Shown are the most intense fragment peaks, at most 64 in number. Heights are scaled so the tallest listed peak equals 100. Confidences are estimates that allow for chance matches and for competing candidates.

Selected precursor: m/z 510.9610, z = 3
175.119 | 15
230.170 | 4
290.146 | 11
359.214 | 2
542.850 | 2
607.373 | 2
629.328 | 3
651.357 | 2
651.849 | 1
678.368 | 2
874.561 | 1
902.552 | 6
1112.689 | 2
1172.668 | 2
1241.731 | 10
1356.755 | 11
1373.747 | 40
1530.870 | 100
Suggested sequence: [+229.1629]-EWK[+229.1629]PLEDR (99%)
Mods: a TMT 6/10/11-plex tag on the N-terminus and a TMT 6/10/11-plex tag on K3 | Elemental formula: C64[13C]8H113N15[15N]2O19 | Monoisotopic mass: 1529.8608 Da | Precursor mass error: +0.3 ppm | Intensity explained: 77% | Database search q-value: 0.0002 | Neutral mass: 1529.861 Da
Assignments: 175.12 [y1], 290.15 [y2], 629.33 [y5], 1172.67 [y7], 359.21 [b1], 902.55 [b3], 1112.69 [b5], 1241.73 [b6], 1356.76 [b7], 874.56 [a3], 1530.87 [prec], 230.17 [tag ion]

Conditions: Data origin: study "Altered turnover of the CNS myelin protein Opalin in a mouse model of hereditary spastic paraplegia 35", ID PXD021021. Sample organism: Mus musculus. Myelin purified from brain by sucrose gradient; acetone precipitation, DTT reduction, acrylamide alkylation, trypsin digestion, TMTsixplex labelling, OFFGEL fractionation (12 fractions), StageTip desalting; Easy-nLC C18 60 min gradient, Orbitrap Velos HCD top10. Experimental condition: material: brain myelin; mixed conditions: wild type and FA2H knockout at 6, 13 and 17 months. Enzyme: trypsin. The instrument was LTQ Orbitrap Velos. Multiply charged fragments may be listed at their singly charged m/z, since the data were charge-deconvoluted.